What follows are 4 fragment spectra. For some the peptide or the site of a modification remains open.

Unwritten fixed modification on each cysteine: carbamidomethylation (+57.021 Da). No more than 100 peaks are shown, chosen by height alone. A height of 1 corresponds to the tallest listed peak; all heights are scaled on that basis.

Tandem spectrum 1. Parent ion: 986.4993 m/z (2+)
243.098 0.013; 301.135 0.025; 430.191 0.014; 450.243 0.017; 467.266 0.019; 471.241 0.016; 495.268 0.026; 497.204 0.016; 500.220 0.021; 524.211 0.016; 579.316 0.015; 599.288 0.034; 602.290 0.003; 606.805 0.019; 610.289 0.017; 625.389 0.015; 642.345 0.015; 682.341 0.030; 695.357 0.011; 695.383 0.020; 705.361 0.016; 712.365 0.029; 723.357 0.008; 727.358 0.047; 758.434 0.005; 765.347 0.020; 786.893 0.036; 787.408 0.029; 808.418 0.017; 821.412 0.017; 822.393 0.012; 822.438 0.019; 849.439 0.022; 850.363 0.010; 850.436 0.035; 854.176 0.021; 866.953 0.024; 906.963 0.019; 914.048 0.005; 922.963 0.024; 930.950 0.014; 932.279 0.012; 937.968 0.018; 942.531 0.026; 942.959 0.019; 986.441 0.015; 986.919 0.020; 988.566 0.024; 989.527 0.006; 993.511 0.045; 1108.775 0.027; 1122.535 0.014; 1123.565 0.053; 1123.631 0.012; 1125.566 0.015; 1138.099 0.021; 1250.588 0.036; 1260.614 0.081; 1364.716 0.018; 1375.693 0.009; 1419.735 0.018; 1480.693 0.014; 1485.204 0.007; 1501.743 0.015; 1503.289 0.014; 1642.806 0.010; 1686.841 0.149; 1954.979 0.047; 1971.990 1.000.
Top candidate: VWNAGALHYSDEVEIIR (more likely than not, 80%)
Annotated peaks: 1971.990 is p | 1686.841 is y15 | 1260.614 is y10 | 1123.565 is y9 | 786.893 is y14++ | 599.288 is b6 | 712.365 is b7 | 849.439 is b8 | 471.241 is b4 | 1501.743 is y13 | 695.357 is b7-NH3 | 758.434 is y6

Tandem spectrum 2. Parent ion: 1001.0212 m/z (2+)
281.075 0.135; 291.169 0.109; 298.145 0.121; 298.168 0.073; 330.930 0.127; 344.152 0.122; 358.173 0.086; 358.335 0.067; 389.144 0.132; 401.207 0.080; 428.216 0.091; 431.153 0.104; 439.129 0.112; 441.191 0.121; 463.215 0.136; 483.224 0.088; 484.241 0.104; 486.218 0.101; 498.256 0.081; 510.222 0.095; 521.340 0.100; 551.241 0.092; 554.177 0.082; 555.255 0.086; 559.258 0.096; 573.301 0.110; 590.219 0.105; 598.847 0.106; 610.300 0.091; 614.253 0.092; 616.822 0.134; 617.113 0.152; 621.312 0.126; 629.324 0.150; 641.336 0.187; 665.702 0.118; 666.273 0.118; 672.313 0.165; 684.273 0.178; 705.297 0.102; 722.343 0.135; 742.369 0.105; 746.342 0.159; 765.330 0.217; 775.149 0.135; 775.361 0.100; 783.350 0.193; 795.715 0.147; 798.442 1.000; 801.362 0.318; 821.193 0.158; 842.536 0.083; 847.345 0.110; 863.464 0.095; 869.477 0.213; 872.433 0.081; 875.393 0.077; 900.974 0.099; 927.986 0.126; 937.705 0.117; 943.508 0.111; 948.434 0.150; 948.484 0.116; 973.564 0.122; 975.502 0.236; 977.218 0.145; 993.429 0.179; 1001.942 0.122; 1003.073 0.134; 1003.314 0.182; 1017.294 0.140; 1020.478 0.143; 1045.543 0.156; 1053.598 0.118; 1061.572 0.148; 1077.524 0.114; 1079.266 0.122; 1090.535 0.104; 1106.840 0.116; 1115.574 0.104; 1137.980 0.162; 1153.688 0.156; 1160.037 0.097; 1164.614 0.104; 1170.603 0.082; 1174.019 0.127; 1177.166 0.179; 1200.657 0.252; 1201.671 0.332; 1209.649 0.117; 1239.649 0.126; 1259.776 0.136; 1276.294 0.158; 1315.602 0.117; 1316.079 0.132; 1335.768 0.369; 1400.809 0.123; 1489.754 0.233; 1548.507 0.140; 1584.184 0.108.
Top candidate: ELDQDTVFALAN[+0.9840]YILFK (less likely, 25%)
Annotated peaks: 798.442 is y6 | 1201.671 is y10 M+1 | 801.362 is b7 | 1200.657 is y10 | 869.477 is y7 | 783.350 is b7-H2O | 684.273 is b6-H2O | 948.434 is b8 | 927.986 is y16-NH3++ | 1053.598 is y9 | 486.218 is b4

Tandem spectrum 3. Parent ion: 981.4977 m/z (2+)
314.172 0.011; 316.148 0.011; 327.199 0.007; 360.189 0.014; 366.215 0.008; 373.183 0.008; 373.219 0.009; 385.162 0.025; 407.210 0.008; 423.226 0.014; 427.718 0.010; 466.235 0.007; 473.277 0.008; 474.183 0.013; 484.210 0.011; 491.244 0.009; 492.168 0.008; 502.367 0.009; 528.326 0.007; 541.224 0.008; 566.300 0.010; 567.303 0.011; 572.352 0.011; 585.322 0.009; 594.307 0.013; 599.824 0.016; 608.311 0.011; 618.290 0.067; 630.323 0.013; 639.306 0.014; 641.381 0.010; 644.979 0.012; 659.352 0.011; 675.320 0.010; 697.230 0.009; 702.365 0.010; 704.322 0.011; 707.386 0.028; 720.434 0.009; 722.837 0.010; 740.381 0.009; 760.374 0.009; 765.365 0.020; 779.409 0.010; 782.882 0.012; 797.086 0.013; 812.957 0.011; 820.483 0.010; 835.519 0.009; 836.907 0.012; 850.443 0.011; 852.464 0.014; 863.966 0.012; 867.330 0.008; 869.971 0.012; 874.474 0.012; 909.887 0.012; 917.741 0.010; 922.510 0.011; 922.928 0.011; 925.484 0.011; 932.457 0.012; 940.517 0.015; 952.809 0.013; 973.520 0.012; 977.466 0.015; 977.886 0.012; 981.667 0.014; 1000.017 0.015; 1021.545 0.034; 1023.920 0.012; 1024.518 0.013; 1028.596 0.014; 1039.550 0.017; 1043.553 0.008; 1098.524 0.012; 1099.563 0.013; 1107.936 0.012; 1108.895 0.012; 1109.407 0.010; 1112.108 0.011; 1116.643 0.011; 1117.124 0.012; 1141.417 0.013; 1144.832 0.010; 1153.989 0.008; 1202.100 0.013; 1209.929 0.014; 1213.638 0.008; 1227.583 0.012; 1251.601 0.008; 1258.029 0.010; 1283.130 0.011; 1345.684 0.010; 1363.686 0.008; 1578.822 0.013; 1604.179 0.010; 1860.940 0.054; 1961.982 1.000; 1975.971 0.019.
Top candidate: [+26.0157]-HGYPLILYDVFPDVCK (less likely, 35%)
Annotated peaks: 1961.982 is p | 618.290 is y5 | 707.386 is b6 | 765.365 is y6 | 1578.822 is y13 | 594.307 is b5 | 820.483 is b7

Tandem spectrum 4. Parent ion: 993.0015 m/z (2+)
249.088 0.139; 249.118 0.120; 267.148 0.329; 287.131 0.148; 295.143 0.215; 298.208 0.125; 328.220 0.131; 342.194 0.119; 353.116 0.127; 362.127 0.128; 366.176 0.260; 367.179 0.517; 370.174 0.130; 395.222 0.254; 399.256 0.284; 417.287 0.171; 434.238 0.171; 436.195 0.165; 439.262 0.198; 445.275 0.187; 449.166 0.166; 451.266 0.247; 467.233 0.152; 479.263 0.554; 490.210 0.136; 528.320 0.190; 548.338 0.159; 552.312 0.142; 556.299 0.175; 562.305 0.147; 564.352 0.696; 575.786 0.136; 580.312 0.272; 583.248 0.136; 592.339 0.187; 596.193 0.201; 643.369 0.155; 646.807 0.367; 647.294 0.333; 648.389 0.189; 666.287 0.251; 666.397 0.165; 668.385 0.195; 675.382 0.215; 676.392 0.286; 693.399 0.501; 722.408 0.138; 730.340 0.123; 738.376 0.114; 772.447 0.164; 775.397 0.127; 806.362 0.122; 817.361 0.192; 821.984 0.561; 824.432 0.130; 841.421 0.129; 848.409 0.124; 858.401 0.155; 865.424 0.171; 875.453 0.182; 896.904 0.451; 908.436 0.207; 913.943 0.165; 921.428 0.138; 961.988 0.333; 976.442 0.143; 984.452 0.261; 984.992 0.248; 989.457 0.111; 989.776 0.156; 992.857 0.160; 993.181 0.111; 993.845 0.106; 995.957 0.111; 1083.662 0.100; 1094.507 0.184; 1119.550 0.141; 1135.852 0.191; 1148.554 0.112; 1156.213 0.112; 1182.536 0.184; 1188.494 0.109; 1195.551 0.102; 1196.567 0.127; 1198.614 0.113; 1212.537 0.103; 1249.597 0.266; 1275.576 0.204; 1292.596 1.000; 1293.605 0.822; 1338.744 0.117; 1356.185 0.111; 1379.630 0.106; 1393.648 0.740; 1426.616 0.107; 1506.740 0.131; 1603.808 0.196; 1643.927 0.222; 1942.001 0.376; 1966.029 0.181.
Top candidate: FFALLTPTWK[+43.0058]AETTCR (highly likely, 90%)
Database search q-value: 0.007
Source protein: Acrosin-binding protein (Acrbp, Q3V140)
Annotated peaks: 1292.596 is y10 | 1293.605 is y10 M+1 | 1393.648 is y11 | 564.352 is a5 | 479.263 is b4 | 693.399 is b6 | 646.807 is y10++ | 267.148 is a2 | 399.256 is internal ALLT | 366.176 is b3 | 666.287 is y5 | 451.266 is a4 | 295.143 is b2 | 675.382 is b6-H2O | 908.436 is y7 | 1275.576 is y10-NH3 | 592.339 is b5 | 1094.507 is y8 | 436.195 is y3 | 772.447 is b7-H2O | 1506.740 is y12 | 328.220 is internal LLT | 775.397 is b13++ | 1195.551 is y9

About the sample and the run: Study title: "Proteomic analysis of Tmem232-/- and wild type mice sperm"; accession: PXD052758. The sample originates from Mus musculus. Peptides were produced with trypsin as the protease. Analysis was carried out on timsTOF Pro. Charge deconvolution was applied to those fragments whose charge was readable.